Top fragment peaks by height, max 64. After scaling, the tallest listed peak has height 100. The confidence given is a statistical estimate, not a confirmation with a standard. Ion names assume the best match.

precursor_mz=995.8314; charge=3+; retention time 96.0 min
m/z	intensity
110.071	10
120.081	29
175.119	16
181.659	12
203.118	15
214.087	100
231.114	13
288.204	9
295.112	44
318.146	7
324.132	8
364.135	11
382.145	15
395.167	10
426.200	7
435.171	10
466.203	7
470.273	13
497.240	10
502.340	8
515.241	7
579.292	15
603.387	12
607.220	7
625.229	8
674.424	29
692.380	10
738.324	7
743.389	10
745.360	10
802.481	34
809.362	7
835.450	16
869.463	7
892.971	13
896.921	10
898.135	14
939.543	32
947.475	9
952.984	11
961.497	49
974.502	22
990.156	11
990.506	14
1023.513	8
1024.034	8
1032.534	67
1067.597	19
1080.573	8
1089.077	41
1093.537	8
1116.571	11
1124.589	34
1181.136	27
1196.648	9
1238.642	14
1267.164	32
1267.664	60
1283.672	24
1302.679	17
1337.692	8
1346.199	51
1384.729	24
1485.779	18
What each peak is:
m/z 175.12: y1+ +R
m/z 288.20: y2+ +L
m/z 502.34: y4+ +TI
m/z 603.39: y5+ +T
m/z 674.42: y6+ +A
m/z 802.48: y7+ +Q
m/z 939.54: y8+ +H
m/z 470.27: y8++
m/z 1067.60: y9+ +Q
m/z 1196.65: y10+ +E
m/z 1283.67: y11+ +S
m/z 1384.73: y12+ +T
m/z 1485.78: y13+ +T
m/z 743.39: y13++
m/z 835.45: y15++ +AL
m/z 892.97: y16++ +D
m/z 961.50: y17++ +H
m/z 1032.53: y19++ +AA
m/z 1089.08: y20++ +I
m/z 1124.59: y21++ +A
m/z 1181.14: y22++ +L
m/z 1238.64: y23++ +D
m/z 1267.16: y24++ +G
m/z 1302.68: y25++ +A
m/z 1346.20: y26++ +S
m/z 295.11: b2+ +FM[Oxidation]
m/z 382.15: b3+ +S
m/z 625.23: b6+ +AGD
m/z 738.32: b7+ +L
m/z 809.36: b8+ +A
m/z 952.98: y17-NH3++
m/z 1023.51: y19-H2O++
m/z 1024.03: y19-NH3++
m/z 1080.57: y20-NH3++
m/z 1337.69: y26-NH3++
m/z 231.11: b2-CH4SO+
m/z 318.15: b3-CH4SO+
m/z 364.14: b3-H2O+
m/z 435.17: b4-H2O+
m/z 607.22: b6-H2O+
m/z 745.36: b8-CH4SO+
m/z 974.50: parent-CH4SO+++
m/z 990.16: parent-NH3+++
m/z 324.13: internal AHD
m/z 395.17: internal EQH
m/z 110.07: immonium H
m/z 120.08: immonium F
m/z 1267.66: y24++ M+1
Candidates:
1. FM[Oxidation]SAGDLAIAAHDALTTSEQHQATTILR (99%)
Modifications: oxidation on M2
Intensity explained: 79%
Backbone bonds with an ion: 23 of 27
Protein match: Serine/threonine-protein kinase PknD (pknD, P9WI79)
Residues: 262-289
Species: Mycobacterium tuberculosis
Measured neutral mass: 2984.472 Da
Order not shown by the fragments: F1-M2, A14-L15, T25-I26

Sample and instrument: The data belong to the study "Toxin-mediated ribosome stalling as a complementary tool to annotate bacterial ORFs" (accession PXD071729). Derived from Mycobacterium tuberculosis H37Rv. Proteins were cut into peptides with trypsin. The experiment used Orbitrap Eclipse as its mass spectrometer.